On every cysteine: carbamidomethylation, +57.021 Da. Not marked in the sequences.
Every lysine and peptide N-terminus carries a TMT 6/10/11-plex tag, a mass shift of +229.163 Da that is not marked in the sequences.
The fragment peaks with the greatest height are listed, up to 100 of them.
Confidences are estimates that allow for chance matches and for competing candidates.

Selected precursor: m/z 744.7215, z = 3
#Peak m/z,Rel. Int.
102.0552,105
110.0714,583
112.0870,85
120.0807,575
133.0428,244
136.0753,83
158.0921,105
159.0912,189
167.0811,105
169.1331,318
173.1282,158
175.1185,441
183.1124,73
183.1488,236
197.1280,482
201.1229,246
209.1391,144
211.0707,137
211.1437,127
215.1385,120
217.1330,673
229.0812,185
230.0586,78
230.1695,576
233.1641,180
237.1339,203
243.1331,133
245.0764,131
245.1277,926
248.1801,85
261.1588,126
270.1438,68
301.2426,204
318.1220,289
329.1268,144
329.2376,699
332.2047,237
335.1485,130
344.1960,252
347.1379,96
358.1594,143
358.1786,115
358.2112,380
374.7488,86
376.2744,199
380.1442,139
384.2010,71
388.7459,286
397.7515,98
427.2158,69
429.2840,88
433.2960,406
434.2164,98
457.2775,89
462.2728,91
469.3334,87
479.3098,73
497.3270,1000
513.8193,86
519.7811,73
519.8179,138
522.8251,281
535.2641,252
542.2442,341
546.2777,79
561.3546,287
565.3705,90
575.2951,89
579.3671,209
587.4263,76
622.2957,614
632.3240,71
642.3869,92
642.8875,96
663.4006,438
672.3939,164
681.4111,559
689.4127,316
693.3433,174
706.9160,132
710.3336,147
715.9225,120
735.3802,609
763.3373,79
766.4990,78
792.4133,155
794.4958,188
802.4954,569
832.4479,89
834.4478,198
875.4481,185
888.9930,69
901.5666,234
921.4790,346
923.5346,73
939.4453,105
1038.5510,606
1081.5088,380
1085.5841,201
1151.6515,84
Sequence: VPAPSIEDICSVLSTVCR
Probability: 0.99
PTMs: only the fixed ones | Molecular formula: C92[13C]4H163N24[15N]O31S2 | Calculated monoisotopic mass: 2231.1493 Da | Precursor error: -3.0 ppm | Explained intensity: 38% | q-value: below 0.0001 | From protein: Replication factor C subunit 3 (Rfc3, Q8R323) | Organism: Mus musculus | Observed mass: 2231.143 Da | Order not fixed by the main ion series: P2-A3, P4-S5, D8-I9
Fragment assignments: 102.0552 = imm(E); 112.0870 = imm(R-17); 133.0428 = imm(C(cam)); 158.0921 = y1-17; 175.1185 = y1; 230.1695 = cleaved tag; 301.2426 = a1; 318.1220 = y2-17; 329.1268 = int CSV-18; 329.2376 = b1; 335.1485 = y2; 347.1379 = int CSV; 358.1594 = int IED; 427.2158 = int PSIE; 434.2164 = y3; 469.3334 = a3; 497.3270 = b3; 535.2641 = y4; 542.2442 = int PSIED; 622.2957 = y5; 663.4006 = b5-18; 681.4111 = b5; 735.3802 = y6; 766.4990 = a6; 794.4958 = b6; 834.4478 = y7; 921.4790 = y8; 923.5346 = b7; 1081.5088 = y9; 1151.6515 = b9

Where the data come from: Source species: Mus musculus. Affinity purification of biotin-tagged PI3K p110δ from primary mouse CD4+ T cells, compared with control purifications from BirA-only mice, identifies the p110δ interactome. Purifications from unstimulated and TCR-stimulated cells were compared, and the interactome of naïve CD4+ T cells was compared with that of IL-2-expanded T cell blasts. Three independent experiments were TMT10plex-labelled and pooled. Experimental condition: material: CD4+ T cell blasts; extract: streptavidin affinity purification; mixed: p110δ-AviTag vs control pull-down, unstimulated vs TCR-stimulated. The proteins were cleaved with trypsin. Spectra from Q Exactive Plus, fragmentation method HCD.